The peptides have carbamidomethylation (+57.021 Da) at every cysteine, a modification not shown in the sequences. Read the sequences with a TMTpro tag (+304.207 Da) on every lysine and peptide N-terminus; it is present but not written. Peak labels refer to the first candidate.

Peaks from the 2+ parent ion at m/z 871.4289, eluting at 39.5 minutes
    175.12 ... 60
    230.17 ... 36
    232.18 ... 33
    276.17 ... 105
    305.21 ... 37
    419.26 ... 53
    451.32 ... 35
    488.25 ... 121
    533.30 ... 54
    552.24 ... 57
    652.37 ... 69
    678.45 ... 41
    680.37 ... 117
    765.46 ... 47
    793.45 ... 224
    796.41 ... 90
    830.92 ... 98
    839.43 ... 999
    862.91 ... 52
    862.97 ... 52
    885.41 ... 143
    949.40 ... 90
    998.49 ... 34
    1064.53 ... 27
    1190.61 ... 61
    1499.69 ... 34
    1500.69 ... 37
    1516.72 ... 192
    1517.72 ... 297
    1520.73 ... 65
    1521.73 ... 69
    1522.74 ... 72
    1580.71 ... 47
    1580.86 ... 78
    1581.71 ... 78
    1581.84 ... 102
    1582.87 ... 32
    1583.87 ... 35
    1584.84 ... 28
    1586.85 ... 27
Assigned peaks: 175.12 [y1 +R], 276.17 [y2 +T], 552.24 [y4 +M[Oxidation]E], 949.40 [y8], 419.26 [b1 +N], 533.30 [b2 +N], 680.37 [b3 +F], 793.45 [b4 +L], 1190.61 [b8], 488.25 [y4-64], 885.41 [y8-64], 998.49 [y9-64], 652.37 [a3], 765.46 [a4], 839.43 [precursor-64^2], 862.91 [precursor-17^2], 305.21 [tag ion]
Ranking:
- NNFLPNADM[Oxidation]ETR (99%)
Modifications: oxidation on M9
Formula: C67[13C]7H117N19[15N]2O25S
Theoretical neutral mass: 1740.8426 Da
Mass error: +0.4 ppm
Matched intensity: 59%
Backbone bonds with an ion: 7 of 11
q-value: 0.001
From protein: Ubiquitin carboxyl-terminal hydrolase 9X (Usp9x, P70398)
Measured neutral mass: 1740.843 Da
Residues whose order the peaks leave open: P5-D8, M9-E10

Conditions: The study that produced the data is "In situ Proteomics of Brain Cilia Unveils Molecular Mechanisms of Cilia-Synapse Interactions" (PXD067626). The sample was taken from Mus musculus. Conditions of this sample: extract: streptavidin-enriched biotinylated proteins; fraction: fraction 4. Digestion: trypsin. Fragmentation by HCD.